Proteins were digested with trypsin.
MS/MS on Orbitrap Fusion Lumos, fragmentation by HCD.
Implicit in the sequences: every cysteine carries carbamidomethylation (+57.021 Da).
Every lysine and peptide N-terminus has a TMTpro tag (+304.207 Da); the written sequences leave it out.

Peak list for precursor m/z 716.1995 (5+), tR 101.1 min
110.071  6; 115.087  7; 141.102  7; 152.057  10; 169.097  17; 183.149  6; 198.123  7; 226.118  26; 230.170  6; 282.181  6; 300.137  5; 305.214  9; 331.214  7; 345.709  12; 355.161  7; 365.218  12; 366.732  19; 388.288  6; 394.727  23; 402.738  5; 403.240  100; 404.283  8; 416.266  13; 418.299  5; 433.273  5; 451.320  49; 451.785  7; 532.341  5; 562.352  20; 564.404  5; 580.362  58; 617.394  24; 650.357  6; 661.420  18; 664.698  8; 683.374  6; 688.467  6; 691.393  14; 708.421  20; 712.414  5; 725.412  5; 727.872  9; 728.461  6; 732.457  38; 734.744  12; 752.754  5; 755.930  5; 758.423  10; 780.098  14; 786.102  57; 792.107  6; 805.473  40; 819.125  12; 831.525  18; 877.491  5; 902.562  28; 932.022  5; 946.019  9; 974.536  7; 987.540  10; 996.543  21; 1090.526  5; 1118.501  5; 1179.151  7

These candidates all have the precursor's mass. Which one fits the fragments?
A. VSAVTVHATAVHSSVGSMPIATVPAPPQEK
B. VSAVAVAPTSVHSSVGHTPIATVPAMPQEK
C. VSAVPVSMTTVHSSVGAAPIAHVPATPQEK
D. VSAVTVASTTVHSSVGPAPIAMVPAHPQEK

B
The number of matched b and y ions is 8 for A, 20 for B, 9 for C and 9 for D.

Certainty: 0.99
Identified fragments: 403.24 is y4++; 580.36 is y2+; 451.32 is y1+; 805.47 is y4+; 732.46 is b5+; 902.56 is b7+; 226.12 is internal-PQ; 394.73 is y4-NH3++; 996.54 is b18++; 562.35 is b3+; 708.42 is y3+; 661.42 is b4+; 831.53 is b6+; 169.10 is internal-AP; 691.39 is y3-NH3+; 734.74 is b20+++; 345.71 is y3-H2O++; 987.54 is b18-H2O++; 758.42 is b21+++; 946.02 is b17++; 305.21 is tag ion; 664.70 is b18+++; 404.28 is b1+; 198.12 is internal-PQ-CO; 355.16 is internal-PQE; 141.10 is internal-AP-CO; 792.11 is b22+++; 110.07 is imm H; 282.18 is internal-PIA; 712.41 is b12++; 755.93 is b13++; 300.14 is internal-PAM; 877.49 is b16++